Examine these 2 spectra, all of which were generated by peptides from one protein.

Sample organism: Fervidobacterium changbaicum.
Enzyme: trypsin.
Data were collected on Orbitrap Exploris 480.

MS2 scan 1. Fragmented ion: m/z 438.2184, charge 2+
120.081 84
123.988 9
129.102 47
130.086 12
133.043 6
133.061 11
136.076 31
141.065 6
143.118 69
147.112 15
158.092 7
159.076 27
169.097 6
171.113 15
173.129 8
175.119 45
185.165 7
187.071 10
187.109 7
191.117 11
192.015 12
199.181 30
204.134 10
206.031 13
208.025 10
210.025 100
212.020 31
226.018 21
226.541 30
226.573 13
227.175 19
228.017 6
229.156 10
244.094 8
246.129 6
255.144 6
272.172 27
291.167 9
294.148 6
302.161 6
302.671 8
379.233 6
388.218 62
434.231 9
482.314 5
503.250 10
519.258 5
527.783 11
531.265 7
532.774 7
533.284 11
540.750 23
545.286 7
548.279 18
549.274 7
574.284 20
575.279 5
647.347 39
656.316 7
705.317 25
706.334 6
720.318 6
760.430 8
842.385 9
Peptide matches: {"GLMADPSGK": "99%"}
Peaks accounted for:
- 147.112: y(1)
- 204.134: y(2)
- 291.167: y(3)
- 388.218: y(4)
- 503.250: y(5)
- 574.284: y(6)
- 705.317: y(7)
- 171.113: b(2)
- 129.102: y(1)-H2O
- 130.086: y(1)-NH3
- 187.109: y(2)-NH3
- 143.118: a(2)

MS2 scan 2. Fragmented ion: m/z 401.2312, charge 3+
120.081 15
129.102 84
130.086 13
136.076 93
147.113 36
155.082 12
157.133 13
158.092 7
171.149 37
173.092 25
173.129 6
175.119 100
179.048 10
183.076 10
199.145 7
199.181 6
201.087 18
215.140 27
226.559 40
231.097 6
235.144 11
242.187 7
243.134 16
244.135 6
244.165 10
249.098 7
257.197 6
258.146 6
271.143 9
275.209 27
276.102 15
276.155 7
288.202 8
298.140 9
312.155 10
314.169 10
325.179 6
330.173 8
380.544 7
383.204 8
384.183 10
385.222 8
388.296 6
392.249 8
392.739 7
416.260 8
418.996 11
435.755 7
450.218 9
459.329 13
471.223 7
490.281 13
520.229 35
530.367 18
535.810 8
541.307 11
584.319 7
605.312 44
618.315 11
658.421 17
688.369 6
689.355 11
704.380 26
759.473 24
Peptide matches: {"IEAETGAAAIKK": "99%"}
Peaks accounted for:
- 147.113: y(1)
- 275.209: y(2)
- 388.296: y(3)
- 459.329: y(4)
- 530.367: y(5)
- 658.421: y(7)
- 759.473: y(8)
- 243.134: b(2)
- 314.169: b(3)
- 129.102: y(1)-H2O
- 130.086: y(1)-NH3
- 257.197: y(2)-H2O
- 435.755: y(9)-H2O^2+
- 215.140: a(2)

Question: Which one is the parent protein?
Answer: DNA-directed RNA polymerase subunit beta' (rpoC, A0ABX5QT54).